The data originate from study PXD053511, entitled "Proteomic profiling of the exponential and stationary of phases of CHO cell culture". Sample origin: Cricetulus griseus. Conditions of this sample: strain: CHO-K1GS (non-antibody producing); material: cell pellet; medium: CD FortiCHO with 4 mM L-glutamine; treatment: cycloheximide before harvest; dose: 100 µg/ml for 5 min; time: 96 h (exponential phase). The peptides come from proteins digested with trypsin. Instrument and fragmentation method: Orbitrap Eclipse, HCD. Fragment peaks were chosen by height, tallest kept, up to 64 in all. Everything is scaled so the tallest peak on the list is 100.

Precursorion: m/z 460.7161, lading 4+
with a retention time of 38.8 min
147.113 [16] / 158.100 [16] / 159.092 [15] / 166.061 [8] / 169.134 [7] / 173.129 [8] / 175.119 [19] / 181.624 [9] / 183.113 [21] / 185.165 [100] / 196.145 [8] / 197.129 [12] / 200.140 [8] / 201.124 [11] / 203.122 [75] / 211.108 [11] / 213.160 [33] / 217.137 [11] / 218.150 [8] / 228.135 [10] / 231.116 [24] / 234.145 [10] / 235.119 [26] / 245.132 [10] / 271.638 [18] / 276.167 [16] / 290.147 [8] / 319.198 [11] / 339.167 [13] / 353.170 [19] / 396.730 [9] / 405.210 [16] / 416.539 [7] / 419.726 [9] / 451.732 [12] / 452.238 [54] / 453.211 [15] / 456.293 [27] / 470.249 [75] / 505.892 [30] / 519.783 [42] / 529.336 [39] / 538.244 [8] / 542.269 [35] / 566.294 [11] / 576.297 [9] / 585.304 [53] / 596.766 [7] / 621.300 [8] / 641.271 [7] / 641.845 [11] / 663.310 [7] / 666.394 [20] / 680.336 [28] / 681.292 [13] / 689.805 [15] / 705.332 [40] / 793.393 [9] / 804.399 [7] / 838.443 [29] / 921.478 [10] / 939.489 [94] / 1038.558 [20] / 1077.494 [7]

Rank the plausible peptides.
LNPHWDGDTVYHETR (99%)

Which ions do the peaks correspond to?
159.092 imm(W) | 175.119 y1 | 200.140 a2 | 211.108 b2-NH3 | 228.135 b2 | 271.638 y4++ | 276.167 y2 | 353.170 y5++ | 405.210 y3 | 505.892 y12+++ | 538.244 y13+++ | 542.269 y4 | 596.766 y10++ | 681.292 y11-NH3++ | 689.805 y11++ | 705.332 y5 | 804.399 y6 | 1077.494 y9